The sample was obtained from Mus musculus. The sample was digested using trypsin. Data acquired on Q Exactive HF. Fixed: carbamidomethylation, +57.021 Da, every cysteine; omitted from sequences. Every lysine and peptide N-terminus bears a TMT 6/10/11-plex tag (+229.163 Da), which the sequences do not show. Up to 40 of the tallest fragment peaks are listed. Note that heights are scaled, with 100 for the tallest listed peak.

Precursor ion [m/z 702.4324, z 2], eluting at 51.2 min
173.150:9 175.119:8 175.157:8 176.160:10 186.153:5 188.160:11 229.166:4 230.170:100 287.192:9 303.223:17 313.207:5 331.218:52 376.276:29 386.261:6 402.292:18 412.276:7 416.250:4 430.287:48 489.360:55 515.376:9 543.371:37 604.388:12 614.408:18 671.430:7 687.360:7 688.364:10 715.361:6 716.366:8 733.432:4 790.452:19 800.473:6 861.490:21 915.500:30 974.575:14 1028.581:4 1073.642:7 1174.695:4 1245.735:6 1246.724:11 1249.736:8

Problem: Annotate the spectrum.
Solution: 376.276 is y1 +K, 489.360 is y2 +L, 604.388 is y3 +D, 733.432 is y4 +E, 790.452 is y5 +G, 861.490 is y6 +A, 974.575 is y7 +L, 1073.642 is y8 +V, 331.218 is b1 +T, 430.287 is b2 +V, 543.371 is b3 +L, 614.408 is b4 +A, 671.430 is b5 +G, 800.473 is b6 +E, 915.500 is b7 +D, 1028.581 is b8 +L, 412.276 is b2-H2O, 303.223 is a1, 402.292 is a2, 515.376 is a3, 230.170 is intact tag

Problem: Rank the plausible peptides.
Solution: TVLAGEDLK
Assignment confidence: secure

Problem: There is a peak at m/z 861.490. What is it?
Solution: The ion observed at m/z 861.490 is y6. It represents the last 6 residues (AGEDLK), charge 1+.